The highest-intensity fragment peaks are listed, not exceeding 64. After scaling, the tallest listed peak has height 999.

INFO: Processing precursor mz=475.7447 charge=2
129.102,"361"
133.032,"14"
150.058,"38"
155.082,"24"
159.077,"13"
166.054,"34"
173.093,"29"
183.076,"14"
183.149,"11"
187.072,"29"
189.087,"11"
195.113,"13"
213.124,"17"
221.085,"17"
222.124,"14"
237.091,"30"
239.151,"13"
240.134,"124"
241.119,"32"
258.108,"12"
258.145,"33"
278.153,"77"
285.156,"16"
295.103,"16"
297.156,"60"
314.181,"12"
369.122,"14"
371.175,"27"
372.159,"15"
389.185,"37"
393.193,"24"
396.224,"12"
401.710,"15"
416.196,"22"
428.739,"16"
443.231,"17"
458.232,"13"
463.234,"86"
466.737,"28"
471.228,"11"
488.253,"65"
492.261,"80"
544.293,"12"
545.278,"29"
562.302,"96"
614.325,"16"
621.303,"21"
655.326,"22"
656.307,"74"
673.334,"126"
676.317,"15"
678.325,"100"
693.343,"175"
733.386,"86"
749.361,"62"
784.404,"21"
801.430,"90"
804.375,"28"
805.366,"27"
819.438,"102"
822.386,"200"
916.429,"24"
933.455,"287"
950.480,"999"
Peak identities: 150.058: y1 | 278.153: y2 | 463.234: y4 | 562.302: y5 | 693.343: y6 | 822.386: y7 | 258.145: b2 | 389.185: b3 | 488.253: b4 | 545.278: b5 | 673.334: b6 | 801.430: b7 | 676.317: y6-NH3 | 804.375: y7-H2O | 805.366: y7-NH3 | 240.134: b2-H2O | 241.119: b2-NH3 | 371.175: b3-H2O | 372.159: b3-NH3 | 471.228: b4-NH3 | 655.326: b6-H2O | 656.307: b6-NH3 | 784.404: b7-NH3 | 466.737: parent-H2O^2 | 950.480: parent | 285.156: int. VGQ | 314.181: int. GQK | 416.196: int. MVGQ
Rank 1: KEMVGQKM (very high)
Modifications: none | Calculated mass: 949.4725 Da | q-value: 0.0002 | Organism: Homo sapiens | Measured neutral mass: 949.475 Da

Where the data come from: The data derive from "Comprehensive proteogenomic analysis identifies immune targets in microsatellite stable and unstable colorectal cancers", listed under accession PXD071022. The biological source of the sample is Homo sapiens. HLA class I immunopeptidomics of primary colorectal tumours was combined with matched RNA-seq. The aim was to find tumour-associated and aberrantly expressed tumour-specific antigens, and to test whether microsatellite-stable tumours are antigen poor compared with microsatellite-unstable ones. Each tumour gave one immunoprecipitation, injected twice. Recorded for this sample: material: primary tumor tissue (large intestine); clinical group: colorectal adenocarcinoma; extract: HLA class I peptides (W6/32 immunoprecipitation). The spectra come from peptides that were not subjected to protease digestion. Mass spectrometer used: Orbitrap Ascend.